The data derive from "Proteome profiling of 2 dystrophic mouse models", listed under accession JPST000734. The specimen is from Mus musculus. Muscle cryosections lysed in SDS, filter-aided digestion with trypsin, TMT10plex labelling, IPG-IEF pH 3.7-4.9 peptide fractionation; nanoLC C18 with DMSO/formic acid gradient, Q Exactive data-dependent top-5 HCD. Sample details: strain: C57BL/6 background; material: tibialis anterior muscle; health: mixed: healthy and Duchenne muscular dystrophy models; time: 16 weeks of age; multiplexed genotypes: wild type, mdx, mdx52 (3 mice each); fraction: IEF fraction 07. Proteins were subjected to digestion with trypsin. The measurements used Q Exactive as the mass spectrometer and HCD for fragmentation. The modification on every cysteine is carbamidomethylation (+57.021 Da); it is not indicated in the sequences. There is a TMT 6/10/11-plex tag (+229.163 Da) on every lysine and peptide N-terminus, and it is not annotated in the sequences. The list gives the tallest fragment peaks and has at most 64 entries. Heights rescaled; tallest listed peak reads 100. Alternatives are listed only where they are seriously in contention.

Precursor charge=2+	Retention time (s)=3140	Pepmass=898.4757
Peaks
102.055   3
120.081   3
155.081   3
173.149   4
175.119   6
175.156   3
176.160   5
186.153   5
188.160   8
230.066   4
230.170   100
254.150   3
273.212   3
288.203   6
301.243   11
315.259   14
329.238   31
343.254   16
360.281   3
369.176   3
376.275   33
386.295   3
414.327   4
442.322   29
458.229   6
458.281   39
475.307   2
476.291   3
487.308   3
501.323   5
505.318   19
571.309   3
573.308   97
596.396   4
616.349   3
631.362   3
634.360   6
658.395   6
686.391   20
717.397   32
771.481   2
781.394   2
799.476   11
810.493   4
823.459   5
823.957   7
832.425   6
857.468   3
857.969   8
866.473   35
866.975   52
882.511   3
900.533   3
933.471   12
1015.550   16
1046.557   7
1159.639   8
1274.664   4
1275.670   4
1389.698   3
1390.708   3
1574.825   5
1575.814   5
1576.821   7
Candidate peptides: {"LDDILTDM[Oxidation]EEK": "near certain"}
Formula: C71[13C]8H132N14[15N]2O28S; Precursor error: +2.3 ppm; Protein: 5-phosphohydroxy-L-lysine phospho-lyase (Phykpl, Q8R1K4)
Fragment annotation: 102.055 (imm E) | 230.170 (tag ion) | 315.259 (a1) | 343.254 (b1) | 376.275 (y1) | 458.281 (b2) | 487.308 (y2-H2O) | 505.318 (y2) | 573.308 (b3) | 616.349 (y3-H2O) | 634.360 (y3) | 658.395 (a4) | 686.391 (b4) | 717.397 (y4-CH4SO) | 771.481 (a5) | 781.394 (y4) | 799.476 (b5) | 832.425 (y5-CH4SO) | 866.473 (p-CH4SO^2) | 866.975 (p-CH4SO^2 isotope) | 882.511 (b6-H2O) | 933.471 (y6-CH4SO) | 1015.550 (b7) | 1046.557 (y7-CH4SO) | 1159.639 (y8-CH4SO) | 1274.664 (y9-CH4SO) | 1275.670 (y9-CH4SO isotope) | 1389.698 (y10-CH4SO) | 1390.708 (y10-CH4SO isotope)